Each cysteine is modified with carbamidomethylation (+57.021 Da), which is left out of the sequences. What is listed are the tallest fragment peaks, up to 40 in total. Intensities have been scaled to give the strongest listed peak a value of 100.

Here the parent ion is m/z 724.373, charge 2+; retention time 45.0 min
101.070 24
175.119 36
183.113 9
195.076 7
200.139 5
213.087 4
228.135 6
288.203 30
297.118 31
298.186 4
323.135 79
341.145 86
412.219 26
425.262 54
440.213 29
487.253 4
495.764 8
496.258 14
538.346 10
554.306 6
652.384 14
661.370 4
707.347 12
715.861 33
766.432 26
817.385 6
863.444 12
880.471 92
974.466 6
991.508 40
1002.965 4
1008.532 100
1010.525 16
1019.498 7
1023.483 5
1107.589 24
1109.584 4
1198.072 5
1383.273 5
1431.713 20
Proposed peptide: [Gln->pyro-Glu]-QTQVQNNNLHIR
ID confidence: 0.99
Modified residues: cyclisation to pyroglutamate on the N-terminus; Calculated monoisotopic mass: 1446.7328 Da; Bond coverage: 10 of 11; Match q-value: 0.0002; Species: Drosophila melanogaster
Peak identities: 101.070 Q immonium; 175.119 y1; 195.076 b2-H2O; 200.139 int. QV-CO; 213.087 b2; 228.135 int. QV; 288.203 y2; 323.135 b3-H2O; 341.145 b3; 412.219 a4; 425.262 y3; 440.213 b4; 496.258 y8-NH3^2; 538.346 y4; 554.306 y9^2; 652.384 y5; 715.861 parent-NH3^2; 766.432 y6; 863.444 y7-NH3; 880.471 y7; 991.508 y8-NH3; 1008.532 y8; 1023.483 b9

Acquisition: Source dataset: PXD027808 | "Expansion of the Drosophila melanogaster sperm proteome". The sample originates from Drosophila melanogaster. The sample: strain: w1118; material: sperm from seminal vesicles; time: 7 days old; medium: cornmeal medium. The digestion used trypsin. The mass spectrometer was Q Exactive.